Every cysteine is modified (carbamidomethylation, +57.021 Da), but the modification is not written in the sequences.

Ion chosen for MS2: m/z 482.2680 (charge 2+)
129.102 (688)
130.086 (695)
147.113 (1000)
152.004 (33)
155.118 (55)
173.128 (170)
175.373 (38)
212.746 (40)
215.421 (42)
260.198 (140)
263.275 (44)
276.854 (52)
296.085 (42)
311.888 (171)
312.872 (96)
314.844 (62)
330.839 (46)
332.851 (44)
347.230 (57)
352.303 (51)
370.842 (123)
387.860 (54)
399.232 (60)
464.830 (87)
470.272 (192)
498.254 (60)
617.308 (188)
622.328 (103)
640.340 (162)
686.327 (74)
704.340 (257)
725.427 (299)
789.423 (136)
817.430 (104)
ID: RLEAM(ox)SIK, probability 0.99
Elemental formula: C40H74N12O13S
Mass error: -0.5 ppm
Matched intensity: 69%
Bond coverage: 5 of 7
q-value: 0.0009
From protein: Small ribosomal subunit protein uS13 (rpsM, Q31L28)
Location: 72-79
Residues whose order the peaks leave open: R1-E3
Assignments:
129.102 (688) "y1-18"
130.086 (695) "y1-17"
147.113 (1000) "y1"
152.004 (33) "?"
155.118 (55) "?"
173.128 (170) "?"
175.373 (38) "?"
212.746 (40) "?"
215.421 (42) "?"
260.198 (140) "y2"
263.275 (44) "?"
276.854 (52) "?"
296.085 (42) "?"
311.888 (171) "?"
312.872 (96) "?"
314.844 (62) "?"
330.839 (46) "?"
332.851 (44) "?"
347.230 (57) "y3"
352.303 (51) "?"
370.842 (123) "?"
387.860 (54) "?"
399.232 (60) "b3"
464.830 (87) "?"
470.272 (192) "b4"
498.254 (60) "?"
617.308 (188) "b5"
622.328 (103) "?"
640.340 (162) "b6-64"
686.327 (74) "b6-18"
704.340 (257) "b6"
725.427 (299) "?"
789.423 (136) "y7-18"
817.430 (104) "b7"

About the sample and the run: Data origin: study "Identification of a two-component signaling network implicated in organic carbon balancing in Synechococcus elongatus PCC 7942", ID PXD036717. The sample comes from Synechococcus elongatus PCC 7942 = FACHB-805. Recorded for this sample: strain: PCC 7942; material: cells; genotype: sucrose export strain (CscB-SPS); extract: streptavidin-enriched biotinylated proteins; comparison: ManS-APEX2 bait versus parent strain without fusion. Enzymatic digestion was performed using trypsin. Instrument used: Q Exactive. The peak lists were processed by MaxQuant, which moves fragments of known charge to their 1+ m/z.